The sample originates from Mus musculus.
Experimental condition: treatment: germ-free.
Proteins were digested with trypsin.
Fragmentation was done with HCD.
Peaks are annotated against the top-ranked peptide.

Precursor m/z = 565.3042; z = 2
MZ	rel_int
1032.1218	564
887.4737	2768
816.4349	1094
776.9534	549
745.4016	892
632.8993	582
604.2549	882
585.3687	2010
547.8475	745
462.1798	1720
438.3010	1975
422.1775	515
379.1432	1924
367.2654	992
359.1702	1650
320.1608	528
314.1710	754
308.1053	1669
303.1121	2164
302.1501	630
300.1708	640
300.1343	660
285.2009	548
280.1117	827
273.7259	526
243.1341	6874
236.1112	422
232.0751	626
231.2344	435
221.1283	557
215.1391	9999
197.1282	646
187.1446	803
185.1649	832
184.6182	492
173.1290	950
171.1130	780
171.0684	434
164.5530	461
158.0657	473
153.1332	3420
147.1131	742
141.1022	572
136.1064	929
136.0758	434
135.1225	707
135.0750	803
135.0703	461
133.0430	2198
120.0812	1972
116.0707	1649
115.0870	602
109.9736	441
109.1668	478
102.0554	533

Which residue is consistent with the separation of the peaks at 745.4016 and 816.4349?
Spacing 71.0333 -> alanine (A), residue mass 71.0371.

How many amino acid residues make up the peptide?
A total of 10 residues.

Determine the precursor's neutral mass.
That works out to 1128.594 Da: (m/z − 1.00728) × 2.

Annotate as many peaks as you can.
102.0554 immonium E, 120.0812 immonium F, 133.0430 immonium C(cam), 135.1225 y1-H2O+, 136.1064 y1-NH3+, 153.1332 y1+, 215.1391 a2+, 232.0751 internal-AC[Carbamidomethyl], 243.1341 b2+, 280.1117 internal-C[Carbamidomethyl]F-CO, 302.1501 internal-FAT-H2O, 303.1121 internal-AAC[Carbamidomethyl], 308.1053 internal-C[Carbamidomethyl]F, 314.1710 b3+, 320.1608 internal-FAT, 367.2654 y3+, 379.1432 internal-AC[Carbamidomethyl]F, 438.3010 y4+, 585.3687 y5+, 745.4016 y6+, 816.4349 y7+, 887.4737 y8+

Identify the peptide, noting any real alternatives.
IEAAC[Carbamidomethyl]FATIK[Label:13C(6)] [99%]

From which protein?
Isocitrate dehydrogenase [NAD] subunit alpha, mitochondrial (Idh3a, Q9D6R2), residues 327 to 336.